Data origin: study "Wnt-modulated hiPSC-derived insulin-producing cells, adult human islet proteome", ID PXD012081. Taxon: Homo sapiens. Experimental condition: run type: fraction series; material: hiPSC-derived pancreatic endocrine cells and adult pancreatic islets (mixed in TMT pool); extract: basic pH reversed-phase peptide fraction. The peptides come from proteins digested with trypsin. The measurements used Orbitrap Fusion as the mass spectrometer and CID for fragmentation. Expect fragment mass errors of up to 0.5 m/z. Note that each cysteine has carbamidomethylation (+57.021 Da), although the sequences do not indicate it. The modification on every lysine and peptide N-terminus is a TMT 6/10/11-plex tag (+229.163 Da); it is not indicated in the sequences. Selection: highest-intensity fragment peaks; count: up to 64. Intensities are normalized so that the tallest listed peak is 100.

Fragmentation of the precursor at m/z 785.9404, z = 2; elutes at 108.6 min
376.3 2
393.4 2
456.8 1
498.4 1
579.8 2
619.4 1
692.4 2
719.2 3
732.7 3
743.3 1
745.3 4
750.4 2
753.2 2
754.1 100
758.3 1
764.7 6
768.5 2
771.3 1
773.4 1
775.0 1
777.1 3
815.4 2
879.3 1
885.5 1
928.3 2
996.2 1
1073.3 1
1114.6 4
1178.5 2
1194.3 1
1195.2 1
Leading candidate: YWLM[+15.9949]LNEK [90%]
Formula: C68[13C]8H117N13[15N]2O18S
Calculated monoisotopic mass: 1569.8631 Da
Intensity explained: 6%
Organism: Homo sapiens
Observed mass: 1569.866 Da
Order not shown by the fragments: Y1-L3, L5-E7
Interpreted peaks:
- 376.3: y(1)
- 692.4: b(3)
- 732.7: y(4)
- 777.1: p-H2O++